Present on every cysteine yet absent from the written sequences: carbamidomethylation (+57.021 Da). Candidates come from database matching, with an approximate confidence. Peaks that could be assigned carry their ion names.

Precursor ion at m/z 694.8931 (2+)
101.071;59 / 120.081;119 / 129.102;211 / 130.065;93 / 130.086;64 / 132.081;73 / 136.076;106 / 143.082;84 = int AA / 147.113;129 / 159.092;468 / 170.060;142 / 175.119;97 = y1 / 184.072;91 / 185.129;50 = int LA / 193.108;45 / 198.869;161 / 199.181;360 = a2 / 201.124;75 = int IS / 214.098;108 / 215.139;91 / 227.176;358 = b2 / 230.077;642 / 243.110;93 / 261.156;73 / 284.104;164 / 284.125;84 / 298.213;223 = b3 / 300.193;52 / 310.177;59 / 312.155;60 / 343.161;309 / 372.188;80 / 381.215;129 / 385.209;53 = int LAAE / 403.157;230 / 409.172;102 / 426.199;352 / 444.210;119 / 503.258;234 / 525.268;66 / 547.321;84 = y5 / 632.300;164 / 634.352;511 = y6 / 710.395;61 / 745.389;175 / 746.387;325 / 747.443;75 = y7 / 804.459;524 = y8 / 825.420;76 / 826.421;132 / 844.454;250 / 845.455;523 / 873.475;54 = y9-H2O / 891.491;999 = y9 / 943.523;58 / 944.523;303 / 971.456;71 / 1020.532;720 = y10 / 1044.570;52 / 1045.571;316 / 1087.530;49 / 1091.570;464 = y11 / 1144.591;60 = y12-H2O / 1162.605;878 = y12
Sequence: LLAAESGISATSLR
Match confidence: 99%
PTMs: none | Precursor mass error: +3.3 ppm | Intensity explained: 43% | Backbone bonds with an ion: 9 of 13 | Precursor neutral mass: 1387.772 Da | Order not fixed by the main ion series: A10-L13
Probable second peptide in the scan: NDLTVVLENQNK (2+, m/z 693.87): y1 147.113, b2 230.077, y2 261.156, b3 343.161, b4 444.210, y4 503.258, y5 632.300, y6 745.389, y7 844.454, y8 943.523, y9 1044.570

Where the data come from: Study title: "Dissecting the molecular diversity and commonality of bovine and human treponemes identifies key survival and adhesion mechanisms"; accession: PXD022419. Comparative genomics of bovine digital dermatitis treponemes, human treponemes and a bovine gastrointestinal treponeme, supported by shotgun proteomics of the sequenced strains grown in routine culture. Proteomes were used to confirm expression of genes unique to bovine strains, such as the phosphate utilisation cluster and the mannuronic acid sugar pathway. Experimental condition: organism: Treponema phagedenis; material: cell pellet. Digestion of the proteins employed trypsin. For these measurements the instrument was Q Exactive.